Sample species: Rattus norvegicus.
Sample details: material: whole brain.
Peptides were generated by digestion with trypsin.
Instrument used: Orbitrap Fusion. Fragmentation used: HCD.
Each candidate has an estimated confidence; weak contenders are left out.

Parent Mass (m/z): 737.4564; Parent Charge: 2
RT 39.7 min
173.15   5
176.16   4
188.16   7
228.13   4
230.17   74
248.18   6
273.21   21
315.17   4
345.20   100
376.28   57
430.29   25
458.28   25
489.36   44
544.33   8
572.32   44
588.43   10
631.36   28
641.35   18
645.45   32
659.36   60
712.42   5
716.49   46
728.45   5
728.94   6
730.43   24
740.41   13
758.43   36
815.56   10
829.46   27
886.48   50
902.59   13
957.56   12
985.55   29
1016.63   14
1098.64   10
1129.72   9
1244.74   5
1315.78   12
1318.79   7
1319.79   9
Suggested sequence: (tmt)-DINSVAGVLK(tmt) (confidence 0.99)
PTMs: a TMT 6/10/11-plex tag on the N-terminus and a TMT 6/10/11-plex tag on K10
Formula: C60[13C]8H118N14[15N]2O19
Calculated mass: 1472.8968 Da
Precursor error: +1.0 ppm
Explained intensity: 91%
Backbone bonds with an ion: 9 of 9
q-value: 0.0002
Order taken from the database: none
Fragment annotation:
228.13	int IN
230.17	intact tag
315.17	int INS
345.20	b1
376.28	y1
430.29	a2
458.28	b2
489.36	y2
544.33	a3
572.32	b3
588.43	y3
631.36	a4
641.35	b4-H2O
645.45	y4
659.36	b4
716.49	y5
728.45	precursor-H2O^2
728.94	precursor-NH3^2
730.43	a5
740.41	b5-H2O
758.43	b5
815.56	y6
829.46	b6
886.48	b7
902.59	y7
957.56	a8
985.55	b8
1016.63	y8
1098.64	b9
1129.72	y9